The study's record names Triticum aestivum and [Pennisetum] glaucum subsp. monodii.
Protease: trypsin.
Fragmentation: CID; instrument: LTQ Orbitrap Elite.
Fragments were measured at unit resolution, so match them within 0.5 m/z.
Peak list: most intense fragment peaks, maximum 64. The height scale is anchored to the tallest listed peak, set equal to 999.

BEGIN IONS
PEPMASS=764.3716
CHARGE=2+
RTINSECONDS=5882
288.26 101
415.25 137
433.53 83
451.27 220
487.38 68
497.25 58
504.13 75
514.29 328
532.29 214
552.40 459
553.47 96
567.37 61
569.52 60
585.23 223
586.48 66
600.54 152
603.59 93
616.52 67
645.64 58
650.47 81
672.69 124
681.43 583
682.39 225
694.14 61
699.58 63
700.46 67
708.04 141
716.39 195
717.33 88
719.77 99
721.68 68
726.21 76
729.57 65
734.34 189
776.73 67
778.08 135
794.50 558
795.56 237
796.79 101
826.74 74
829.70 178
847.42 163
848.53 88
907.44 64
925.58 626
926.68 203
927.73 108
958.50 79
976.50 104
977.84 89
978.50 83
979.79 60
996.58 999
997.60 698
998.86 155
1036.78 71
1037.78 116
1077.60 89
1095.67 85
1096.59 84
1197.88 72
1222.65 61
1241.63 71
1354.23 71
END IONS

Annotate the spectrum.
288.26 y2 | 451.27 y3 | 552.40 y4 | 681.43 y5 | 794.50 y6 | 925.58 y7 | 996.58 y8 | 1095.67 y9 | 532.29 b5 | 734.34 b7 | 847.42 b8 | 976.50 b9 | 907.44 y7-H2O | 978.50 y8-H2O | 415.25 b4-H2O | 514.29 b5-H2O | 585.23 b6-H2O | 716.39 b7-H2O | 958.50 b9-H2O | 1222.65 b11-H2O | 1077.60 b10 or y9-H2O | 553.47 y4 M+1 | 682.39 y5 M+1 | 717.33 b7-H2O M+1 | 795.56 y6 M+1 | 848.53 b8 M+1 | 926.68 y7 M+1 | 997.60 y8 M+1

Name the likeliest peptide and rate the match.
SDETVAMIETYLR (99%)

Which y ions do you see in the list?
y2, y3, y4, y5, y6, y7, y8 and y9.